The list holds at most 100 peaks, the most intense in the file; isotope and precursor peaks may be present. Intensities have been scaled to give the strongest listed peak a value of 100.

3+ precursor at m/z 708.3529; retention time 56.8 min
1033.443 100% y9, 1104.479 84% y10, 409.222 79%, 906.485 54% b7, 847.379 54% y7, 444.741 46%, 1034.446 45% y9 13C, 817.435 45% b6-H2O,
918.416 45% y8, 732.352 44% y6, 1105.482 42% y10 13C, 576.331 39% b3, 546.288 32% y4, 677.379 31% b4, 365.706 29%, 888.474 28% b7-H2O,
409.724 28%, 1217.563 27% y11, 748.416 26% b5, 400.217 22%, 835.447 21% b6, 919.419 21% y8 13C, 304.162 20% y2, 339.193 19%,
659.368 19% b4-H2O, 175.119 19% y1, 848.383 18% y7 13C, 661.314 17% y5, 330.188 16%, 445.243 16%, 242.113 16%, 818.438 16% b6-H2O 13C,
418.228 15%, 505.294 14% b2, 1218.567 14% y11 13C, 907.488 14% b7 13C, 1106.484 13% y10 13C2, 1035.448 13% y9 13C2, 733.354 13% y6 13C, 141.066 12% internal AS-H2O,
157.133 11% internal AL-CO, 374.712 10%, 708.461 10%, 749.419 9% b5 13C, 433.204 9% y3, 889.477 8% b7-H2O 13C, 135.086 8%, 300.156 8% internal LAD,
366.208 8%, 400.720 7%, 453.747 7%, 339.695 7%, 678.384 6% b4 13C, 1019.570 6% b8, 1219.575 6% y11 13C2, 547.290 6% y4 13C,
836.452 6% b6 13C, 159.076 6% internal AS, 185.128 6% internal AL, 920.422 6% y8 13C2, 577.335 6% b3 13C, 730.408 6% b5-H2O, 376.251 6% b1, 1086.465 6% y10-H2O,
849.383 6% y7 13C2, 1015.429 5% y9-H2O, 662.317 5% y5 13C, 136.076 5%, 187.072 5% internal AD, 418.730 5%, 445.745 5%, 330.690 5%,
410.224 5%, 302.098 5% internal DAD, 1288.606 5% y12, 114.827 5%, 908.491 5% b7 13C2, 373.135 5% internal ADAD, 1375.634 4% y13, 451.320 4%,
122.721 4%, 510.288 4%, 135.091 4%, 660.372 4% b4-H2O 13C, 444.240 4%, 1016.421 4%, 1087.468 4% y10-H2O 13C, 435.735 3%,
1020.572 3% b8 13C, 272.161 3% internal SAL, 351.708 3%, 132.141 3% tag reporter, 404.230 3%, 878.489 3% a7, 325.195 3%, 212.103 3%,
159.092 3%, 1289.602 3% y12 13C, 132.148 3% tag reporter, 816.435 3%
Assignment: [TMTpro]-AEATASALADADADLEER
Certainty: firm
Could also be: none
Modifications: a TMTpro tag on the N-terminus | Error: +0.9 ppm | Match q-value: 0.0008 | Protein match: Charged multivesicular body protein 2a (Chmp2a, Q9DB34) | Taxon: Mus musculus

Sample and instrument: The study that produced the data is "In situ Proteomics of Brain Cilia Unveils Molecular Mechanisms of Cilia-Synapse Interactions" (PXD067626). Sample origin: Mus musculus. Experimental condition: extract: streptavidin-enriched biotinylated proteins. The sample was digested using trypsin. Ion dissociation was performed by HCD.